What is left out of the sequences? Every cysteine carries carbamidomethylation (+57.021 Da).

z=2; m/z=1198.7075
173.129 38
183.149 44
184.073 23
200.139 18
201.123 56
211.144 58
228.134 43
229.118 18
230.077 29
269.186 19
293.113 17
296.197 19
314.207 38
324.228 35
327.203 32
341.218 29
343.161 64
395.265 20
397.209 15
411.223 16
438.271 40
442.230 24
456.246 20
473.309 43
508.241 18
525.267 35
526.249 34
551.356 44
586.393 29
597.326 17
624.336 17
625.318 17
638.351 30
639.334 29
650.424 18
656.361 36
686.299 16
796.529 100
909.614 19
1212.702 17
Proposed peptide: SLIDNLVVVEYELLPIINLVK, probability 0.90
Chemical formula: C113H190N24O32
Error: +1.1 ppm
Intensity explained: 85%
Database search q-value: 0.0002
Measured neutral mass: 2395.400 Da
Labelled peaks:
173.129 38 "a2"
183.149 44 "internal LP-28"
184.073 23 "unknown"
200.139 18 "internal NL-28"
201.123 56 "b2"
211.144 58 "internal LP"
228.134 43 "internal NL"
229.118 18 "internal ID"
230.077 29 "internal DN"
269.186 19 "unknown"
293.113 17 "internal EY"
296.197 19 "b3-18"
314.207 38 "b3"
324.228 35 "internal LLP"
327.203 32 "internal NLV"
341.218 29 "internal IIN"
343.161 64 "internal IDN"
395.265 20 "unknown"
397.209 15 "unknown"
411.223 16 "b4-18"
438.271 40 "internal PIIN"
442.230 24 "internal DNLV"
456.246 20 "internal LIDN"
473.309 43 "y4"
508.241 18 "unknown"
525.267 35 "b5-18"
526.249 34 "b5-17"
551.356 44 "internal PIINL"
586.393 29 "y5"
597.326 17 "unknown"
624.336 17 "unknown"
625.318 17 "unknown"
638.351 30 "b6-18"
639.334 29 "b6-17"
650.424 18 "internal PIINLV"
656.361 36 "b6"
686.299 16 "unknown"
796.529 100 "y7"
909.614 19 "y8"
1212.702 17 "unknown"

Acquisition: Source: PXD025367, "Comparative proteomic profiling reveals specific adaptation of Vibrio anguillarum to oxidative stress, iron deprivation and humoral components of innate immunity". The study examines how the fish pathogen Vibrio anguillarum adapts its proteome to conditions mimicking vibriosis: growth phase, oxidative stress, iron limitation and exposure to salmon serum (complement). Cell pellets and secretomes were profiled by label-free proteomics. Experimental condition: organism: Vibrio anguillarum. Proteins were digested with trypsin. The fragmentation method was HCD, and the measurements were made on Q Exactive.